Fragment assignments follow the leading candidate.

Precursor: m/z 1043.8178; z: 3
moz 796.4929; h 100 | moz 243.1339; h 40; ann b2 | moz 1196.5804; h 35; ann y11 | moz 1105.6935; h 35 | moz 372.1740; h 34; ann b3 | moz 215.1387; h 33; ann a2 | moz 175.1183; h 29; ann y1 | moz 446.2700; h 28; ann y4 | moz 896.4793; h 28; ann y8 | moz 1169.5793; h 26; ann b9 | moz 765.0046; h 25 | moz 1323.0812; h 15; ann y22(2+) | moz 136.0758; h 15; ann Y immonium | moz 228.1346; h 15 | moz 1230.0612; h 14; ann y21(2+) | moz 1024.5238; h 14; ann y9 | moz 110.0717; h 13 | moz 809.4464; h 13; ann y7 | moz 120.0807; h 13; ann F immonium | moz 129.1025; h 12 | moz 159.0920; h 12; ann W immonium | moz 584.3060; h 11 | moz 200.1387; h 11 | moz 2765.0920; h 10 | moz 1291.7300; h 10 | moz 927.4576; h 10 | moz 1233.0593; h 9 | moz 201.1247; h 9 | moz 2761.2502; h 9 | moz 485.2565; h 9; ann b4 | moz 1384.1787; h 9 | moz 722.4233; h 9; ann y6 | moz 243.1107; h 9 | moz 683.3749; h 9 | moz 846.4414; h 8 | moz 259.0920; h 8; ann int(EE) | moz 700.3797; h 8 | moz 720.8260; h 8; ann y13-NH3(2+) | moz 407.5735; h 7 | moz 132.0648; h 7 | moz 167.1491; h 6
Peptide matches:
1. LEELWLDRNPMC(cam)DNFGDQSSYISAIR, probability 0.90
Mods: carbamidomethylation on C12 | Matched intensity: 53% | Bond coverage: 12 of 25 | Order not fixed by the main ion series: L1-E2, L6-N9, P10-F15, G16-D17, Y21-I22, S23-I25

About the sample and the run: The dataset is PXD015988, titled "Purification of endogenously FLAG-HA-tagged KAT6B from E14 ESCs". Sample origin: Mus musculus. Conditions of this sample: strain: E14 embryonic stem cells; material: nuclear extract; genotype: endogenous N-terminal FLAG-HA-tagged Kat6b; treatment: FLAG affinity purification, bait KAT6B; extract: anti-FLAG pull-down eluate, in-gel trypsin digest. The digest was prepared with trypsin. For these measurements the instrument was Orbitrap Fusion Lumos and fragmentation was done by HCD.